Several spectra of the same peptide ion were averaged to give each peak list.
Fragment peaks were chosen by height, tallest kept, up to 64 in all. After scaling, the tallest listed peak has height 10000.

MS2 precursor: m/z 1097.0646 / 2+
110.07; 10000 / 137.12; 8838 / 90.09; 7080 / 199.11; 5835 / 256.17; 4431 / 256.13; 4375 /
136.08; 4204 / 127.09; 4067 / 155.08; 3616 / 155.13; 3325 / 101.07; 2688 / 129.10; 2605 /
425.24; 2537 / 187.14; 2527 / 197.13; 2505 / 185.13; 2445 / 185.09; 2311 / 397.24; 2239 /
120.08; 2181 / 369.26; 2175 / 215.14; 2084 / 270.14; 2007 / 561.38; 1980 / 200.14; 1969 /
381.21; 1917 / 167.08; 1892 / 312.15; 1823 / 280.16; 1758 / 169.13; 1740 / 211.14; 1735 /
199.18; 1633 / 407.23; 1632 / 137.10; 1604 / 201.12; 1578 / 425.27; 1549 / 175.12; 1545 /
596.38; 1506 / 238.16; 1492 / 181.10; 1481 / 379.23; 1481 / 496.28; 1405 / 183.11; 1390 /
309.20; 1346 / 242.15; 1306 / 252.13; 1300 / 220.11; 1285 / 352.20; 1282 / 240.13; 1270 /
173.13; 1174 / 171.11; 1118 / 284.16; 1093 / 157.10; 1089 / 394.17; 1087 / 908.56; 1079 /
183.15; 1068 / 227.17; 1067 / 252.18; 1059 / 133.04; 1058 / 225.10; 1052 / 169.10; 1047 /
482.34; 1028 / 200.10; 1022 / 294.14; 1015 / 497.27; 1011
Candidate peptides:
1. GPM[+57.0215]SSLYGSD[+57.0215]ALGGVVNIITK 0.55
Peak assignments:
155.08,b2 +GP
129.10,y1-H2O
127.09,a2
136.08,immonium Y

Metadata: Sampled organism(s): Escherichia coli. Fragmentation mode: HCD.